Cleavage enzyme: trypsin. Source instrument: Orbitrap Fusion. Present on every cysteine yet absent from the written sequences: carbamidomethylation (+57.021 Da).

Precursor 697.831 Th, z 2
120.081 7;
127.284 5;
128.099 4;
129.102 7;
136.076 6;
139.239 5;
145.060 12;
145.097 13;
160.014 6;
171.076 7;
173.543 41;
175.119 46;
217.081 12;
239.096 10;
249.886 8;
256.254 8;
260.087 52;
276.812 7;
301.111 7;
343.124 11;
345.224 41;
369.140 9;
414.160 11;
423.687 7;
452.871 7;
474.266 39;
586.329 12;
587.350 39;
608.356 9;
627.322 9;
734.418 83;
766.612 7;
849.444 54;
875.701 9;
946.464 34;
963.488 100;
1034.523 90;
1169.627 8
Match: SGDTANDFIEGLR, almost certain
Formula: C58H91N17O23; Calculated monoisotopic mass: 1393.6474 Da; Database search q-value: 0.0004; Neutral mass: 1393.647 Da
Fragment assignments:
120.081 7 <Imm-F>;
127.284 5 <?>;
128.099 4 <?>;
129.102 7 <?>;
136.076 6 <?>;
139.239 5 <?>;
145.060 12 <b2>;
145.097 13 <?>;
160.014 6 <?>;
171.076 7 <?>;
173.543 41 <?>;
175.119 46 <y1>;
217.081 12 <int(DT)>;
239.096 10 <?>;
249.886 8 <?>;
256.254 8 <?>;
260.087 52 <b3>;
276.812 7 <?>;
301.111 7 <?>;
343.124 11 <b4-H2O>;
345.224 41 <y3>;
369.140 9 <?>;
414.160 11 <b5-H2O>;
423.687 7 <?>;
452.871 7 <?>;
474.266 39 <y4>;
586.329 12 <?>;
587.350 39 <y5>;
608.356 9 <?>;
627.322 9 <?>;
734.418 83 <y6>;
766.612 7 <?>;
849.444 54 <y7>;
875.701 9 <?>;
946.464 34 <y8-NH3>;
963.488 100 <y8>;
1034.523 90 <y9>;
1169.627 8 <?>